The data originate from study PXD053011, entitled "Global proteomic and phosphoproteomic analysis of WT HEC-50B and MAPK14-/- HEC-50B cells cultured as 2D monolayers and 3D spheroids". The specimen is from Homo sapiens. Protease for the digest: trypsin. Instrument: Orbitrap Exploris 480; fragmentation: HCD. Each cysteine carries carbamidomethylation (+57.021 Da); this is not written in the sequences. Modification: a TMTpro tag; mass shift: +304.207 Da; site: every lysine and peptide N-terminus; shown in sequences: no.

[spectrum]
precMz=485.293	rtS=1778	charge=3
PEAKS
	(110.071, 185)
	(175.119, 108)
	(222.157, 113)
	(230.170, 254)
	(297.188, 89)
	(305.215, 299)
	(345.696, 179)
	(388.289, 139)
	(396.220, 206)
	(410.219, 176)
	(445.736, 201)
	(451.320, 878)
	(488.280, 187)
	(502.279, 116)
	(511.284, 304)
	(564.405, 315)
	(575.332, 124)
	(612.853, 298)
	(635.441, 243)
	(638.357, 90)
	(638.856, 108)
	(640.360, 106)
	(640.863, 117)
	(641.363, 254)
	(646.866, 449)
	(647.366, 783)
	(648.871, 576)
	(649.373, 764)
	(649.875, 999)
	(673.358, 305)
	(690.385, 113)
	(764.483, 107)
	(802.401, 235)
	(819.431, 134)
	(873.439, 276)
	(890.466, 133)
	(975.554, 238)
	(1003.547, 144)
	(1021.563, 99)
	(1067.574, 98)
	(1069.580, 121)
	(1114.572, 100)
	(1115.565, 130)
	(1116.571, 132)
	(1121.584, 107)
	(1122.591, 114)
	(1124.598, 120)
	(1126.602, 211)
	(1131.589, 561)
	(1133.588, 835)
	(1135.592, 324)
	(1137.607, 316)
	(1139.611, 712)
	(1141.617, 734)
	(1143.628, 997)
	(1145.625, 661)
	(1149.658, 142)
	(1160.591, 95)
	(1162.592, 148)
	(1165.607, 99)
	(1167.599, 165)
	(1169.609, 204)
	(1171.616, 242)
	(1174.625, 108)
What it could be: {"NRDEAIK": "very high"}
PTMs: only the fixed ones | Molecular formula: C50[13C]14H110N14[15N]4O19 | Taxon: Homo sapiens
Peak annotations: y1 451.320 | y2 564.405 | y3 635.441 | y4 764.483 | b3 690.385 | b3^2 345.696 | b4 819.431 | b4^2 410.219 | b5 890.466 | b5^2 445.736 | b6 1003.547 | b6^2 502.279 | b3-NH3 673.358 | b4-NH3 802.401 | b5-NH3 873.439 | a6 975.554 | cleaved tag 305.215